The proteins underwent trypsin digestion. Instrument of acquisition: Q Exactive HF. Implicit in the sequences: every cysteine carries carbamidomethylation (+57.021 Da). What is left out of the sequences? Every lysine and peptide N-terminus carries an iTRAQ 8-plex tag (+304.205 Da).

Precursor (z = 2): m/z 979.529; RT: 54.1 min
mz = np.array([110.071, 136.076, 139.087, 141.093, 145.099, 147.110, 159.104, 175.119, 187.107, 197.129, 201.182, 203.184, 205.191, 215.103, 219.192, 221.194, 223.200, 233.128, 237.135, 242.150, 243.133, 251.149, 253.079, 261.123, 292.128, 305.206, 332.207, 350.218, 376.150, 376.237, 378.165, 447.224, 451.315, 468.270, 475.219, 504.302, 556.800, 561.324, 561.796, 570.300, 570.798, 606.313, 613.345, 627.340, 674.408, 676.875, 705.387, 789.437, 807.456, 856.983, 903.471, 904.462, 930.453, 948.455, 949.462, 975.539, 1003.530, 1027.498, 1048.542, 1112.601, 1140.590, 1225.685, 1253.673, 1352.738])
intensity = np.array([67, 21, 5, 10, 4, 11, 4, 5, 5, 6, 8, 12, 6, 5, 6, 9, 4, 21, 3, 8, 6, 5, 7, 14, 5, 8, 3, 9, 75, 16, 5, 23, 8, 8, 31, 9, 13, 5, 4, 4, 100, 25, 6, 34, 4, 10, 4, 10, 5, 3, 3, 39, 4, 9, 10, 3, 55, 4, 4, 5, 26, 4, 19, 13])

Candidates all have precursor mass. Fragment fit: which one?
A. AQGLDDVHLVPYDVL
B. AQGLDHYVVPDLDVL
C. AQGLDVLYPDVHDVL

A.

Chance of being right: 99%
Marked peaks: b8^2+ (570.80) | internal PYD (376.15) | imm H (110.07) | b7 (1003.53) | b6 (904.46) | b9^2+ (627.34) | internal VPYD (475.22) | b8 (1140.59) | y5 (606.31) | imm Y (136.08) | internal PY-CO (233.13) | b9 (1253.67) | internal PY (261.12) | b10 (1352.74) | b10^2+ (676.88) | b5 (789.44) | internal VHL (350.22) | b2 (504.30) | internal VP (197.13) | a8 (1112.60) | internal DV (215.10) | internal YDV (378.17) | b3 (561.32) | internal HL (251.15) | internal DV-CO (187.11) | b4 (674.41) | a9 (1225.69) | b8-H2O^2+ (561.80) | internal VH (237.14) | a7 (975.54)